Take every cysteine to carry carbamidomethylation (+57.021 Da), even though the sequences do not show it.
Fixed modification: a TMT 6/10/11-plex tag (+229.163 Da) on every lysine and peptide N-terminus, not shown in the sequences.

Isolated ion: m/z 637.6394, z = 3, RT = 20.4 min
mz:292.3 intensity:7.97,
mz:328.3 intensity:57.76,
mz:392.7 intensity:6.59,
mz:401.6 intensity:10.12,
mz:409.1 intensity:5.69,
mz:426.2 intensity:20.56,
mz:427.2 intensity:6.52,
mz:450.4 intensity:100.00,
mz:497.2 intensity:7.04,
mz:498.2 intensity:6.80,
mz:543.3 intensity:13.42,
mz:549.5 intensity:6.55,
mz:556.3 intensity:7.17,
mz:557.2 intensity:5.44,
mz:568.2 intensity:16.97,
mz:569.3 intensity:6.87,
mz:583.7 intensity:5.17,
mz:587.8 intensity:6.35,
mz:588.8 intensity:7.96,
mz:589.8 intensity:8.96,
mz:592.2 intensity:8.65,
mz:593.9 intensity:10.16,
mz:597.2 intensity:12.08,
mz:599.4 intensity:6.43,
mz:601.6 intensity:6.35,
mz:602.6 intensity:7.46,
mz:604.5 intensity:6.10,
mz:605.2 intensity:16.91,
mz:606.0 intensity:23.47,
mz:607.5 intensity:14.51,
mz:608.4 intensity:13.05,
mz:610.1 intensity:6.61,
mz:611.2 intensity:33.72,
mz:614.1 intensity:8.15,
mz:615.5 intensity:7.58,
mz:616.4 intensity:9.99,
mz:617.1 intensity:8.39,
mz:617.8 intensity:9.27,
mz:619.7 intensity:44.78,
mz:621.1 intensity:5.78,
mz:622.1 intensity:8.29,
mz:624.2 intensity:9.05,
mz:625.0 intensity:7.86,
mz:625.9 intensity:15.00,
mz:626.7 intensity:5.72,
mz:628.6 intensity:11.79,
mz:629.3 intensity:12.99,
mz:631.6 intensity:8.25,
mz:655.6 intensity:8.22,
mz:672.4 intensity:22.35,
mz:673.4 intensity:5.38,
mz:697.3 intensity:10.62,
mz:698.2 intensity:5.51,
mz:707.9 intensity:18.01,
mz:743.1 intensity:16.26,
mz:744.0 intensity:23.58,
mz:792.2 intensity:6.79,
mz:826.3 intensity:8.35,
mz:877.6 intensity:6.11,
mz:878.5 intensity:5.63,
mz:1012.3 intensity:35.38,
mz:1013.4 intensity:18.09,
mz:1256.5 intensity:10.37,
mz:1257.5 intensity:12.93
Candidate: RGPDEDGEEEAAPGPR (99%)
Elemental formula: C75[13C]4H124N23[15N]O31
Matched intensity: 52%
Cleavages seen: 8 of 15
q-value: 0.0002
Neutral mass: 1909.896 Da
Ions assigned: 426.2 y4; 497.2 y5 +A; 568.2 y6 +A; 697.3 y7 +E; 826.3 y8 +E; 1012.3 y10 +GE; 1256.5 y12 +ED; 628.6 y12²⁺; 328.3 b4²⁺; 392.7 b5²⁺ +E; 450.4 b6²⁺ +D; 543.3 b8²⁺ +GE; 672.4 b10²⁺ +EE; 707.9 b11²⁺ +A; 743.1 b12²⁺ +A; 409.1 y4-NH3; 619.7 y12-H2O²⁺; 631.6 precursor-H2O³⁺; 427.2 y4 M+1; 569.3 y6 M+1; 698.2 y7 M+1; 1013.4 y10 M+1

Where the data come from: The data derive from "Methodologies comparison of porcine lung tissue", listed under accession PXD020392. This one is from Sus scrofa domesticus. Sample conditions: material: lung tissue; tmt mix: control and hydrogen sulfide inhalation lung samples; fraction: fraction 4. Proteins were cut into peptides with trypsin. The peptide ions were fragmented by CID; the mass spectrometer was Orbitrap Fusion Lumos. Fragments were measured at unit resolution, so match them within 0.5 m/z.